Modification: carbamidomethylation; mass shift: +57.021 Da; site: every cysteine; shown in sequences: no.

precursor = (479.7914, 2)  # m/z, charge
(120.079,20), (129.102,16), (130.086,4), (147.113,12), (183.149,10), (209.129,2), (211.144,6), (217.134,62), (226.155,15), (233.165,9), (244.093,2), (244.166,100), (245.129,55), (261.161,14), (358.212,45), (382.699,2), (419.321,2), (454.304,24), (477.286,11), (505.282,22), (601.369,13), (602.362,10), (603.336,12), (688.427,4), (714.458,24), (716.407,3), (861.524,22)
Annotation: y1 +K 147.113; y2 +P 244.166; y4 +PI 454.304; y5 +F 601.369; y6 +I 714.458; y7 +F 861.524; b2 +PF 245.129; b3 +I 358.212; b4 +F 505.282; y1-H2O 129.102; y1-NH3 130.086; y2-H2O 226.155; a2 217.134; a4 477.286; internal PI-CO 183.149; internal PI 211.144; internal FI-CO 233.165; internal FI 261.161; imm F 120.079
Match: PFIFPIPK (99%)
Modified residues: none; Calculated monoisotopic mass: 957.5688 Da; Error: -0.6 ppm; Intensity explained: 93%; Cleavages seen: 6 of 7; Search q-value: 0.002; Organism: Drosophila melanogaster; Precursor neutral mass: 957.568 Da; Residues the ladder does not order: P5-I6

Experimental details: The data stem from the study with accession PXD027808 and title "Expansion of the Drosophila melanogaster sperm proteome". Species of origin: Drosophila melanogaster. Sample conditions: strain: w1118; material: sperm from seminal vesicles; time: 7 days old; medium: cornmeal medium. The proteins were cleaved with trypsin. The experiment used Q Exactive as its mass spectrometer.